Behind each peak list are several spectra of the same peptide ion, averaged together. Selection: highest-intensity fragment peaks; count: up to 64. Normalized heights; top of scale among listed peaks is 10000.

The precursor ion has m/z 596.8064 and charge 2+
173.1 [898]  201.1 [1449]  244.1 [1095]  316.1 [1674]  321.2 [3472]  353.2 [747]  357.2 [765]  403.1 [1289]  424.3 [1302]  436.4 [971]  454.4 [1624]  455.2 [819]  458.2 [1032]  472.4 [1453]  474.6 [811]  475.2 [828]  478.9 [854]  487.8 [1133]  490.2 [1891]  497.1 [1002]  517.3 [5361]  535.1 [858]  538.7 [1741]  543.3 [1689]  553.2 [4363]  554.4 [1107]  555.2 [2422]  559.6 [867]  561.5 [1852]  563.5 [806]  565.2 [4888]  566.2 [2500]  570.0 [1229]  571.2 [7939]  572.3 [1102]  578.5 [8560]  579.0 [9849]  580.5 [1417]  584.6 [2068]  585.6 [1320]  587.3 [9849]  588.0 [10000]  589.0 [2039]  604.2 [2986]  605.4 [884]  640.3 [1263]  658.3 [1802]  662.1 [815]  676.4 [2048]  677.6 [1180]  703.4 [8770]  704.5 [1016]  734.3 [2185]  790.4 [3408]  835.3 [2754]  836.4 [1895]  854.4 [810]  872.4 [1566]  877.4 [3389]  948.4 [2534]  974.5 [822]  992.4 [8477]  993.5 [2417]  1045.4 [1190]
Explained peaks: 321.2 (y3), 517.3 (y5), 604.2 (y6), 703.4 (y7), 790.4 (y8), 877.4 (y9), 992.4 (y10), 553.2 (y11 2+), 201.1 (b2), 316.1 (b3), 403.1 (b4), 490.2 (b5), 676.4 (b7), 872.4 (b9), 974.5 (y10-H2O), 571.2 (b6-H2O), 658.3 (b7-H2O), 854.4 (b9-H2O), 173.1 (a2), 588.0 (p-H2O 2+), 572.3 (b6-H2O 13C), 677.6 (b7 13C), 704.5 (y7 13C), 993.5 (y10 13C)
Call: SLDSSVSPVSSK (firm)
Mods: none | Explained intensity: 48% | Backbone bonds with an ion: 8 of 11 | Protein's organism: Schizosaccharomyces pombe

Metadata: The sample was sourced from Schizosaccharomyces pombe. Acquired with CID fragmentation. Fragment tolerance: 0.5 m/z.